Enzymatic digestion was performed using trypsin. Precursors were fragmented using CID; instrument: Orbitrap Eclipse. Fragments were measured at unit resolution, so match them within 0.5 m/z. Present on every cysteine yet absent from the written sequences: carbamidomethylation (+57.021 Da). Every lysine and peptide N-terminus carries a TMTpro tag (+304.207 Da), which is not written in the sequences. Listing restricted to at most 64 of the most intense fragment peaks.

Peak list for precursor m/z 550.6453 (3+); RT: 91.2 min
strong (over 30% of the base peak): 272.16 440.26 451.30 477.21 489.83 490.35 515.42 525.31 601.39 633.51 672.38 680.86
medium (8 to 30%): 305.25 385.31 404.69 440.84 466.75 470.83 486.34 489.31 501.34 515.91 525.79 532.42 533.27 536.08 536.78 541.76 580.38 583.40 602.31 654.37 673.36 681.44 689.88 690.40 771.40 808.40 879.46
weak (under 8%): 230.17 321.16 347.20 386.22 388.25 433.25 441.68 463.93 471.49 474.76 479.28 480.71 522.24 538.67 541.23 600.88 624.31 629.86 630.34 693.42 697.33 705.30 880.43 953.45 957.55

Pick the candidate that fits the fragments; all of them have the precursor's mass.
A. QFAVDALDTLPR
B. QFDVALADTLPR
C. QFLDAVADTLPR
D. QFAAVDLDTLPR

The peptide is QFLDAVADTLPR (C). A count of matched b and y ions gives 7 for A, 8 for B, 15 for C and 7 for D.

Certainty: 0.99
Marked peaks: b6 2+ = 489.83; y6 = 672.38; b7 2+ = 525.31; b5 2+ = 440.26; b10-H2O 2+ = 680.86; y5 = 601.39; b9 2+ = 633.51; y2 = 272.16; b5 = 879.46; y4 = 486.34; b10 2+ = 689.88; y6-H2O = 654.37; y3 = 385.31; y6 isotope = 673.36; y7 = 771.40; b4 = 808.40; y5 isotope = 602.31; y10 2+ = 536.08; b2 = 580.38; b5 isotope = 880.43; b9-H2O 2+ = 624.31; b3 = 693.42; y9 2+ = 479.28; y9 = 957.55; b1 = 433.25